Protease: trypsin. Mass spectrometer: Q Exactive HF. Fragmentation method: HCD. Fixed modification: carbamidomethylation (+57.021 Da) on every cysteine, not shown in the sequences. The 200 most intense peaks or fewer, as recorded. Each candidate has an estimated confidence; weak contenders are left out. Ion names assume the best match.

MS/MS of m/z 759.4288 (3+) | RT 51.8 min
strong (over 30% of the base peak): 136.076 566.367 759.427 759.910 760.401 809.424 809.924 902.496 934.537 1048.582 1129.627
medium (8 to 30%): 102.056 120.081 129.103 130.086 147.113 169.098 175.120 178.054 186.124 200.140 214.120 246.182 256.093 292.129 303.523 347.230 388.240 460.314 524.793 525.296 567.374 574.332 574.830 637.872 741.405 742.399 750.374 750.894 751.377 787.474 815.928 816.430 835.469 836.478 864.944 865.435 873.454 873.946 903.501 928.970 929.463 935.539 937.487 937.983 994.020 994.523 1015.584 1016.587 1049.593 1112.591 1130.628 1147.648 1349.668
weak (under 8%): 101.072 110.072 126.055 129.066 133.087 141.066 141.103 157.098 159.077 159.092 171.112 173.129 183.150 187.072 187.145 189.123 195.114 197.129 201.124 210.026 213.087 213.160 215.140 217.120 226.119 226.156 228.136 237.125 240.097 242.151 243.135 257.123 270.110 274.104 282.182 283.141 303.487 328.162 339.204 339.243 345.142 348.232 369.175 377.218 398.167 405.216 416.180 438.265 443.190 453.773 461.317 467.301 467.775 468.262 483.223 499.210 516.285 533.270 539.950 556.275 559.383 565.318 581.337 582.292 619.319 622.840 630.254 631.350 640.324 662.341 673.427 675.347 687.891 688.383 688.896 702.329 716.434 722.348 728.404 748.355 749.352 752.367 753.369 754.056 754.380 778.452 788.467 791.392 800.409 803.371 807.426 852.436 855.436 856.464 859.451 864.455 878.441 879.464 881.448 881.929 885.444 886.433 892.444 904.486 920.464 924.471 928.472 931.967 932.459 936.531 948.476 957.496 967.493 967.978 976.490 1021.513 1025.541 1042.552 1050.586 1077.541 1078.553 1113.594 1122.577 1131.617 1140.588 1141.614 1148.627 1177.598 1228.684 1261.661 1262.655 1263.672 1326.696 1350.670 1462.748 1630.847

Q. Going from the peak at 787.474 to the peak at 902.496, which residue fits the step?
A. A difference of 115.022 is observed; it matches aspartate (D), residue mass 115.027.

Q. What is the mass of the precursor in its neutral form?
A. Neutral mass: 2275.265 Da; formula: (m/z − 1.00728) × 3.

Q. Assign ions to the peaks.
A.
m/z 759.427: precursor+++
m/z 902.496: y8
m/z 1048.582: b10
m/z 1129.627: y10
m/z 934.537: b9
m/z 566.367: b5
m/z 347.230: y3
m/z 147.113: y1
m/z 835.469: b8
m/z 1049.593: b10 iso1
m/z 129.103: y1-H2O
m/z 935.539: b9 iso1
m/z 1015.584: y9
m/z 1130.628: y10 iso1
m/z 903.501: y8 iso1
m/z 460.314: y4
m/z 525.296: b10++ iso1
m/z 524.793: b10++
m/z 574.332: b11++
m/z 130.086: y1-NH3
m/z 787.474: y7
m/z 246.182: y2
m/z 836.478: b8 iso1
m/z 1016.587: y9 iso1
m/z 567.374: b5 iso1
m/z 741.405: y14-NH3++
m/z 1147.648: b11
m/z 574.830: b11++ iso1
m/z 1112.591: y10-NH3
m/z 101.072: imm. Q
m/z 483.223: internal PN[Deamidated]GVN
m/z 339.204: internal PIQ
m/z 1113.594: y10-NH3 iso1
m/z 328.162: internal NVN
m/z 467.301: b4
m/z 582.292: internal PN[Deamidated]GVNV
m/z 270.110: internal PN[Deamidated]G
m/z 807.426: y15++
m/z 687.891: b13++
m/z 1228.684: y11
m/z 443.190: internal DNNV
m/z 467.775: b9++
m/z 673.427: y6
m/z 516.285: b10-NH3++
m/z 348.232: y3 iso1
m/z 778.452: b7
m/z 559.383: y5
m/z 631.350: b12++
m/z 461.317: y4 iso1
m/z 226.156: b2
m/z 339.243: b3
m/z 565.318: y10++
m/z 622.840: b12-NH3++
m/z 369.175: internal VPN[Deamidated]G
m/z 859.451: b16++

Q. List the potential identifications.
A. KPIQVPN[Deamidated]GVNVNLDNNVITVK (probable)